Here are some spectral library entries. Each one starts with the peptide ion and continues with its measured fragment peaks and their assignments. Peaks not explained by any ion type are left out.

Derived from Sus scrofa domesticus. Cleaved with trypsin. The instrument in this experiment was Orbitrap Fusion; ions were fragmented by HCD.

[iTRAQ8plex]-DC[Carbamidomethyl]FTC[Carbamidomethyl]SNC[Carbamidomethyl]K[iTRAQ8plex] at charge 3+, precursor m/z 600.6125
	420.235 = 999 b1
	580.266 = 909 b2
	133.043 = 550 immonium C(cam)
	451.314 = 524 y1
	727.335 = 417 b3
	611.345 = 314 y2
	810.372 = 290 b4-H2O
	699.340 = 287 a3
	552.271 = 268 a2
	305.208 = 195 intact tag
	828.381 = 150 b4
	812.418 = 144 y4
	725.388 = 133 y3
	795.397 = 99 y4-NH3
	708.360 = 83 y3-NH3
Confidence: very high, 99%

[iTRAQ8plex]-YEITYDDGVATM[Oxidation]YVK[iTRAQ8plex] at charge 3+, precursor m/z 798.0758
	451.314 = 999 y1
	597.314 = 455 b2
	550.384 = 385 y2
	1261.586 = 379 b8
	710.398 = 345 b3
	136.076 = 294 immonium Y
	713.447 = 287 y3
	468.272 = 266 b1
	811.446 = 216 b4
	793.437 = 188 b4-H2O
	1204.562 = 113 b7
	1089.532 = 106 b6
	249.091 = 98 int TM[Oxidation]
	157.097 = 96 int GV
	440.276 = 80 a1
	1360.664 = 76 b9
	897.529 = 76 y5-CH4SO
Confidence: very high, 99%

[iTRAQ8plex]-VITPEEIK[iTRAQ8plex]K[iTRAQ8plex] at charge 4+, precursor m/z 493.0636
	404.276 = 999 b1
	451.314 = 888 y1
	517.361 = 379 b2
	356.146 = 145 int PEE
	442.310 = 138 y2^2
	376.285 = 122 a1
Confidence: high, 95%